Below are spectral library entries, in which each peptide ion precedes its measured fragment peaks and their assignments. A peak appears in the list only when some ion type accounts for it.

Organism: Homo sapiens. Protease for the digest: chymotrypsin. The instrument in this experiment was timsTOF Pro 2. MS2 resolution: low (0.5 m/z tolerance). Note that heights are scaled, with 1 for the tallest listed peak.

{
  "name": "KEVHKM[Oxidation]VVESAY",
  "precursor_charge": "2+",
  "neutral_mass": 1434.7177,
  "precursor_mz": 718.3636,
  "ms2": [[339.2,0.092,"b3-18"],[357.2,0.079,"b3"],[494.3,0.161,"b4"],[495.3,0.054,"b4 isotope"],[548.8,0.203,"b9(2+)"],[568.3,0.074,"y5"],[592.3,0.308,"b10(2+)"],[622.4,0.068,"b5"],[627.8,1.000,"b11(2+)"],[709.4,0.252,"precursor-18(2+)"],[868.5,0.129,"b7"],[967.5,0.061,"b8"]]
}
Estimated confidence: near certain

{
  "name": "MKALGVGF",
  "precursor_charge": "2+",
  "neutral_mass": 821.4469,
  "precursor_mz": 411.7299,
  "ms2": [[223.1,0.395,"y2"],[260.2,0.319,"b2"],[314.3,0.330,"b3-17"],[331.2,0.465,"b3"],[379.2,0.281,"y4"],[402.8,0.314,"precursor-18(2+)"],[426.3,0.438,"b4-18"],[492.3,1.000,"y5"],[493.3,0.341,"y5 isotope"],[501.3,0.784,"b5"],[563.3,0.622,"y6"],[583.4,0.357,"b6-17"],[600.4,0.887,"b6"],[639.4,0.362,"b7-18"],[657.4,0.973,"b7"],[691.4,0.811,"y7"]]
}
Estimated confidence: near certain

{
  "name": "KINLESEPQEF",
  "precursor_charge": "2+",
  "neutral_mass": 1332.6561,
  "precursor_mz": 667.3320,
  "ms2": [[277.2,0.201,"y2-18"],[338.2,0.040,"b3-18"],[441.3,0.054,"a4"],[469.3,0.101,"b4"],[502.3,0.035,"y4-18"],[503.2,0.212,"y4-17"],[504.2,0.037,"y4-17 isotope"],[520.3,0.378,"y4"],[580.3,0.057,"b5-18"],[584.8,0.121,"b10(2+)"],[598.4,0.281,"b5"],[658.3,0.095,"precursor-18(2+)"],[685.4,0.090,"b6"],[786.4,0.041,"a7"],[796.4,0.064,"b7-18"],[797.4,0.127,"b7-17"],[814.4,1.000,"b7"],[815.4,0.369,"b7 isotope"],[1039.5,0.244,"b9"],[1040.5,0.198,"b9 isotope"]]
}
Estimated confidence: near certain

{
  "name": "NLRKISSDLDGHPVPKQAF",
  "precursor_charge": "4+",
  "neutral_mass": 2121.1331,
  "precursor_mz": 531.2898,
  "ms2": [[457.8,0.183,"b8(2+)"],[493.3,0.242,"y4"],[512.4,0.471,"b4"],[513.4,0.184,"b4 isotope"],[548.3,0.166,"y10(2+)"],[571.8,0.215,"b10(2+)"],[590.4,1.000,"y5"],[591.4,0.397,"y5 isotope"],[600.3,0.202,"b11(2+)"],[668.9,0.520,"b12(2+)"],[689.4,0.203,"y6"],[717.4,0.194,"b13(2+)"],[766.9,0.398,"b14(2+)"],[769.5,0.114,"y7-17"],[879.5,0.139,"b16(2+)"],[914.5,0.150,"b8"]]
}
Estimated confidence: near certain

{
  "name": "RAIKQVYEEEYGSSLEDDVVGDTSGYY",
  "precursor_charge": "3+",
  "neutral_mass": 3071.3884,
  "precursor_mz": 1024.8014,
  "ms2": [[345.2,0.194,"y2"],[430.3,0.101,"b7(2+)"],[489.2,0.200,"y4"],[590.3,0.105,"y5"],[623.8,0.361,"b10(2+)"],[705.4,0.305,"y6"],[733.9,0.111,"b12(2+)"],[762.3,1.000,"y7"],[763.3,0.545,"y7 isotope"],[777.4,0.114,"b13(2+)"],[861.4,0.388,"y8"],[877.4,0.184,"b15(2+)"],[960.4,0.112,"y9"],[964.4,0.377,"b26(3+)"],[1019.1,0.135,"precursor-18(3+)"],[1057.0,0.094,"b18(2+)"],[1107.0,0.409,"b19(2+)"],[1156.5,0.627,"b20(2+)"],[1292.6,0.134,"b23(2+)"],[1336.1,0.118,"b24(2+)"],[1365.1,0.418,"b25(2+)"],[1446.6,0.165,"b26(2+)"]]
}
Estimated confidence: near certain